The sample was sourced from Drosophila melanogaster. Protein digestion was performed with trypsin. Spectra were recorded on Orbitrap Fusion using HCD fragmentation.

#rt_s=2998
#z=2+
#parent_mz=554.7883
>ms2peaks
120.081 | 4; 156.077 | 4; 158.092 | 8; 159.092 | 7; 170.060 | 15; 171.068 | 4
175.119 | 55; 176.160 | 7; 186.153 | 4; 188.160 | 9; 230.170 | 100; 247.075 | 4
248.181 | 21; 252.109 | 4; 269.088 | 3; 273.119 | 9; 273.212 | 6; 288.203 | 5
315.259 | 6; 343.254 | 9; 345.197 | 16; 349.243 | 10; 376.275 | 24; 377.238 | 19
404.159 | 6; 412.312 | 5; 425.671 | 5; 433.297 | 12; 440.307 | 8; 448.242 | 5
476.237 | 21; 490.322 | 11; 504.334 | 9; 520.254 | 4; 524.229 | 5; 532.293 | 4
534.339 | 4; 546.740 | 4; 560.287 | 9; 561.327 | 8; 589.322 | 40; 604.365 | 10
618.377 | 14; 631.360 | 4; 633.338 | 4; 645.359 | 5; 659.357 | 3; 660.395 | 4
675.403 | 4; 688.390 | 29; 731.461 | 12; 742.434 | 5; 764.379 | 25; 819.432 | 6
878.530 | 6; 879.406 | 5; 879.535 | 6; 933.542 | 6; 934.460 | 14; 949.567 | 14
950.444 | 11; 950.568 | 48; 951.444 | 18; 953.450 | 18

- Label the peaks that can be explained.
  175.119 y1, 520.254 y4, 633.338 y5, 764.379 y6, 345.197 b1, 476.237 b2, 589.322 b3, 688.390 b4, 819.432 b5, 934.460 b6, 158.092 y1-NH3, 273.119 y2-NH3, 404.159 y3-NH3, 448.242 a2, 561.327 a3, 660.395 a4, 230.170 tag ion

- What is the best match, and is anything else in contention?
  [+229.1629]-DMLVMDR
Match probability: 99%
Could also be: none

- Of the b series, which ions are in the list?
  b1, b2, b3, b4, b5 and b6.

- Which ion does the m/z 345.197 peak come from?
  The annotation at m/z 345.197 is b1, which stands for the first residue (D), charge 1+.

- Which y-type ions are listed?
  y1, y4, y5 and y6.

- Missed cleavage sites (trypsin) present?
  No missed cleavages.